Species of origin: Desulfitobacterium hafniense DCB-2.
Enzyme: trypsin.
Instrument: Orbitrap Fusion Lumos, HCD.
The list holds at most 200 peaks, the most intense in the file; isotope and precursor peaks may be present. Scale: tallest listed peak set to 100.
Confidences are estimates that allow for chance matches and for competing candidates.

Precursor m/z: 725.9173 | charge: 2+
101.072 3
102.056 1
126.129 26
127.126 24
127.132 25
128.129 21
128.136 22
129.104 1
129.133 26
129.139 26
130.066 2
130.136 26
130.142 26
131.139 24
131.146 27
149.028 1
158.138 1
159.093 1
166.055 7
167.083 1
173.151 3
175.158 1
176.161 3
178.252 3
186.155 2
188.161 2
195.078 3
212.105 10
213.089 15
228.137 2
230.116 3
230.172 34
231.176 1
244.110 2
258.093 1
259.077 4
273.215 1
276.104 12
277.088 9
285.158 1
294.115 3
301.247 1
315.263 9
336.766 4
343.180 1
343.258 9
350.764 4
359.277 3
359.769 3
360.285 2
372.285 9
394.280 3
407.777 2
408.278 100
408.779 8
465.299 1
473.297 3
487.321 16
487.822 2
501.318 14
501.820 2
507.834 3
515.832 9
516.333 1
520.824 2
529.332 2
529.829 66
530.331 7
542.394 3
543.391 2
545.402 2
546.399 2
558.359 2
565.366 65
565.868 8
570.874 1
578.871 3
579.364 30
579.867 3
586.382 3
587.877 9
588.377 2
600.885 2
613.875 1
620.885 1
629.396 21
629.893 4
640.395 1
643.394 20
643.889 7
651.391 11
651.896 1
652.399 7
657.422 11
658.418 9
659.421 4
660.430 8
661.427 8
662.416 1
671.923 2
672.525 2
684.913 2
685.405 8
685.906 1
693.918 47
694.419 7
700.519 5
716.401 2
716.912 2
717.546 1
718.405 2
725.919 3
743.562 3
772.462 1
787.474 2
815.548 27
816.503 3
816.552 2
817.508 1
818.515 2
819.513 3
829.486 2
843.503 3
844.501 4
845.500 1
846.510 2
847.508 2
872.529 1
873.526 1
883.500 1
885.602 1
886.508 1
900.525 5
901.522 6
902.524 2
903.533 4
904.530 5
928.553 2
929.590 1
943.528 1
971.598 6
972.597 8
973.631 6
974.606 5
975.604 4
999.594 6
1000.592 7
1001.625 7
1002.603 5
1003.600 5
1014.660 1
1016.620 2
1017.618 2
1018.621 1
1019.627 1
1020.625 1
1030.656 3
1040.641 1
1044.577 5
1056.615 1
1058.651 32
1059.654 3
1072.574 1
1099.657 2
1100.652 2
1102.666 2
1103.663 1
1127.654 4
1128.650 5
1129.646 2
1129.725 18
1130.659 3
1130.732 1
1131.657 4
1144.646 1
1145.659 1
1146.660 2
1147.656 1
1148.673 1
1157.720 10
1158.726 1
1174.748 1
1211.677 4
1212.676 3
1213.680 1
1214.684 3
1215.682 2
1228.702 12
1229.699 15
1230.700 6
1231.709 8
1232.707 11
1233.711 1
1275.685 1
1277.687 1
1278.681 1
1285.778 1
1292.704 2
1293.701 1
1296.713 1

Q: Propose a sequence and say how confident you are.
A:
  (tmt)-LK(tmt)DWGVQM(ox) (99%)

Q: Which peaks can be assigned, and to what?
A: 166.055 [y1] | 294.115 [y2] | 343.258 [b1] | 700.519 [b2] | 815.548 [b3] | 1001.625 [b4] | 501.318 [b4++] | 1058.651 [b5] | 529.829 [b5++] | 1157.720 [b6] | 579.364 [b6++] | 1285.778 [b7] | 643.394 [b7++] | 102.056 [y1-CH4SO] | 230.116 [y2-CH4SO] | 276.104 [y2-H2O] | 277.088 [y2-NH3] | 1044.577 [y7-CH4SO] | 1040.641 [b5-H2O] | 520.824 [b5-H2O++] | 315.263 [a1] | 672.525 [a2] | 973.631 [a4] | 1030.656 [a5] | 1129.725 [a6] | 693.918 [p-CH4SO++] | 716.912 [p-H2O++] | 725.919 [p++] | 285.158 [internal-GVQ] | 343.180 [internal-WGV] | 716.401 [internal-K(tmt)DWG] | 101.072 [immonium Q] | 159.093 [immonium W] | 230.172 [intact tag] | 126.129 [tag reporter] | 127.126 [tag reporter] | 127.132 [tag reporter] | 128.129 [tag reporter] | 128.136 [tag reporter] | 129.133 [tag reporter] | 129.139 [tag reporter] | 130.136 [tag reporter] | 130.142 [tag reporter] | 131.139 [tag reporter] | 131.146 [tag reporter] | 231.176 [intact tag isotope] | 501.820 [b4++ isotope] | 530.331 [b5++ isotope] | 579.867 [b6++ isotope] | 694.419 [p-CH4SO++ isotope] | 816.552 [b3 isotope] | 1059.654 [b5 isotope] | 1130.732 [a6 isotope] | 1158.726 [b6 isotope]